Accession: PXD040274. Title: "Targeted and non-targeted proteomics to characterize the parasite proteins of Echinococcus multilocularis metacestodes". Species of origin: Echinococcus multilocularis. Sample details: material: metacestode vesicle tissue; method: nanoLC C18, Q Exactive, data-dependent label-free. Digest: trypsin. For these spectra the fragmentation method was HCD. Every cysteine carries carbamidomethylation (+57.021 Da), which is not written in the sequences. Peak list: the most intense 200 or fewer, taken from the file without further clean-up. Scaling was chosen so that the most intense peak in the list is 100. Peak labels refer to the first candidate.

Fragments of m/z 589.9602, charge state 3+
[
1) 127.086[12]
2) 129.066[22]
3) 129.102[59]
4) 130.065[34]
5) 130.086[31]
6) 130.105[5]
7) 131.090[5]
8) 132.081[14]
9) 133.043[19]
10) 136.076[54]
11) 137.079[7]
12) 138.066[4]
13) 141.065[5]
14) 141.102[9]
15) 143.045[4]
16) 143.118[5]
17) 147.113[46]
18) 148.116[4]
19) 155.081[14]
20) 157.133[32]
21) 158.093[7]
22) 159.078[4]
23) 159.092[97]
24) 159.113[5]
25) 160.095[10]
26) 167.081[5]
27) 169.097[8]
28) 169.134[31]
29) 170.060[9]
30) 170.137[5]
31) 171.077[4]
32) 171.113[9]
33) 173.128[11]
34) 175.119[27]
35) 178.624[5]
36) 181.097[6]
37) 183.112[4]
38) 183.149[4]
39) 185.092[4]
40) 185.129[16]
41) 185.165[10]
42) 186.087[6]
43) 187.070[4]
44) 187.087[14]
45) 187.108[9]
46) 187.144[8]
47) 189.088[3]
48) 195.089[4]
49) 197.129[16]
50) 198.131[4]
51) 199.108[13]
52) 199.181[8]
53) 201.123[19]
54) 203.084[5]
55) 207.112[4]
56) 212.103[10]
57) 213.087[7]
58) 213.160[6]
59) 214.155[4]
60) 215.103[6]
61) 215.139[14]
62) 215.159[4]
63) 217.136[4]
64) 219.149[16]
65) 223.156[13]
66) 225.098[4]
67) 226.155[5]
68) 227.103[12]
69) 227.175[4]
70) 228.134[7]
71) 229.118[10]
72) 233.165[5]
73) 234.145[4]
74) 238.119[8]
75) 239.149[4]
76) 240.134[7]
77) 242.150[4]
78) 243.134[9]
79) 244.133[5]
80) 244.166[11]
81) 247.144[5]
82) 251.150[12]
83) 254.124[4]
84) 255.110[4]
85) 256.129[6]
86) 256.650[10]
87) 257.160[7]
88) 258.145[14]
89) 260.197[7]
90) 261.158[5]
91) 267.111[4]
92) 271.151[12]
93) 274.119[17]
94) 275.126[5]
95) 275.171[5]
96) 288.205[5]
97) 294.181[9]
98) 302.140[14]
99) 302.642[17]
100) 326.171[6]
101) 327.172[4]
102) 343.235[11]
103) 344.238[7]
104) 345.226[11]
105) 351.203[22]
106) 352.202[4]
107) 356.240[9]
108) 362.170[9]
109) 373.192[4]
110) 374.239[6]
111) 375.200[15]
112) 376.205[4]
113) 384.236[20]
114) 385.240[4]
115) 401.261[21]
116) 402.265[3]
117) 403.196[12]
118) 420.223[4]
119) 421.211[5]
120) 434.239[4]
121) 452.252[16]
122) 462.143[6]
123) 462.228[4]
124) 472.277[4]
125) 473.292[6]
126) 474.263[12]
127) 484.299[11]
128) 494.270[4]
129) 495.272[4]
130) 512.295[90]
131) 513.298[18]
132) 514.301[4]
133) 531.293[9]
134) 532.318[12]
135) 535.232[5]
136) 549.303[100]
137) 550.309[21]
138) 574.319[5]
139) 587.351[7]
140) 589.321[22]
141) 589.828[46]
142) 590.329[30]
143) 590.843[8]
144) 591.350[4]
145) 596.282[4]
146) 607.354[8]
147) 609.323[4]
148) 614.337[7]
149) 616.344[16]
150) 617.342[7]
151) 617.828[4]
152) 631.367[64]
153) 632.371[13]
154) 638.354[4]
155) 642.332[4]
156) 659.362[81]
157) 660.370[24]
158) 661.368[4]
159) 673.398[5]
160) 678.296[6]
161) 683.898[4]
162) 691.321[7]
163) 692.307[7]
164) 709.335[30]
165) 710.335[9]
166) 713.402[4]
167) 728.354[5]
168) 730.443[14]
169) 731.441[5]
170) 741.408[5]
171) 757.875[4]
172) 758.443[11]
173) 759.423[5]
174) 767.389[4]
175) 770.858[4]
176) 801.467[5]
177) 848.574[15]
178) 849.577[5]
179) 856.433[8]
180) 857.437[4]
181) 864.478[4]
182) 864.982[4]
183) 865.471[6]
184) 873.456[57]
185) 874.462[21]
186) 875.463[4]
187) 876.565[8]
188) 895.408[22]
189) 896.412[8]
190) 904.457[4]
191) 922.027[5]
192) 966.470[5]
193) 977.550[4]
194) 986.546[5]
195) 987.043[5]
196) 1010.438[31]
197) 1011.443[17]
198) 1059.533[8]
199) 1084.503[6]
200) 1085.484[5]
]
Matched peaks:
129.102: y1-H2O
130.086: y1-NH3
130.105: y1-H2O M+1
131.090: y1-NH3 M+1
133.043: imm. C(cam)
147.113: y1
148.116: y1 M+1
159.092: imm. W
160.095: imm. W M+1
171.113: int. PT-CO
181.097: int. PT-H2O
187.108: int. VD-CO
199.108: int. PT
214.155: int. IQ-CO
215.103: int. VD
219.149: int. FV-CO
228.134: int. NI
238.119: int. PTG-H2O
242.150: int. IQ
247.144: int. FV
254.124: b2-NH3
256.129: int. PTG
256.650: b4^2
271.151: b2
294.181: y2
351.203: y3
352.202: y3 M+1
356.240: a3
362.170: int. FVD
375.200: int. QFV
376.205: int. QFV M+1
384.236: b3
385.240: b3 M+1
403.196: int. PTGF
434.239: y4-H2O
452.252: y4
462.143: int. DWC
484.299: a4
512.295: b4
513.298: b4 M+1
514.301: b4 M+2
531.293: y5-H2O
549.303: y5
550.309: y5 M+1
631.367: a5
632.371: a5 M+1
642.332: b5-NH3
659.362: b5
660.370: b5 M+1
661.368: b5 M+2
691.321: y6-H2O
692.307: y6-NH3
709.335: y6
710.335: y6 M+1
741.408: b6-NH3
856.433: b7-NH3
857.437: b7-NH3 M+1
873.456: b7
874.462: b7 M+1
875.463: b7 M+2
895.408: y7
896.412: y7 M+1
1010.438: y8
1011.443: y8 M+1
1059.533: b8
Assignment: RNIQFVDWCPTGFK, probability 0.99
Calculated monoisotopic mass: 1766.8563 Da | Share of listed intensity explained: 50% | Bond coverage: 12 of 13 | Organism: Echinococcus multilocularis | Neutral mass: 1766.859 Da